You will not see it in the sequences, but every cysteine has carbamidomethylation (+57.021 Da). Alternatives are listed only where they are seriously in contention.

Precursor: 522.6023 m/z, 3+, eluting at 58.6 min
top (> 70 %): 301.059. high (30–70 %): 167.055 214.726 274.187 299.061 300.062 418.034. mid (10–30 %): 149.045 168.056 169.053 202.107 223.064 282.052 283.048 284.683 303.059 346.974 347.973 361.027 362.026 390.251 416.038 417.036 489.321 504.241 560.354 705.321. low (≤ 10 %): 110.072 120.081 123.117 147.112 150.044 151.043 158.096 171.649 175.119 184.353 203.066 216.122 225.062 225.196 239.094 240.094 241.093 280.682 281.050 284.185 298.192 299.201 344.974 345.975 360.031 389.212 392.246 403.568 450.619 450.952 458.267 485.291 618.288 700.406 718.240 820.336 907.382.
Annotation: 175.119: y1 +R, 274.187: y2 +V, 389.212: y3 +D, 504.241: y4 +D, 618.288: y5 +N, 705.321: y6 +S, 820.336: y7 +D, 907.382: y8 +S, 390.251: b3 +(+26)-LLH, 489.321: b4 +V, 560.354: b5 +A, 280.682: b5++, 225.196: a2, 110.072: imm H
Proposed sequence: (+26)-LLHVAVSDSNDDVR
Assignment confidence: 85%
Other candidates: something unlisted (15%)
Mods: an acetaldehyde adduct on the N-terminus
Monoisotopic mass: 1564.7845 Da
Precursor mass error: +0.3 ppm
Bond coverage: 11 of 13
Organism: Saccharomyces cerevisiae
Order not fixed by the main ion series: L1-H3

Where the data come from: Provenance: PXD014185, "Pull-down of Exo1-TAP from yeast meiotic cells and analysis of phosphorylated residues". Organism: Saccharomyces cerevisiae. Study of how the Cdc5 kinase phosphorylates the nuclease Exo1 during meiotic recombination in budding yeast. TAP-tagged Exo1 was pulled down from synchronous ndt80-deleted meiotic cells after induction of CDC5, and the gel band was analysed to map phosphorylated residues. Recorded for this sample: strain: VBD2070; material: meiotic cells; genotype: ndt80 deletion, Exo1-TAP, inducible CDC5; treatment: CDC5 induction; time: 8 h 15 min in meiosis (1 h 15 min after CDC5 induction); medium: sporulation medium; extract: Exo1-TAP pull-down, excised gel band. enzyme=trypsin. MS2 spectra: HCD, acquired on Q Exactive HF-X.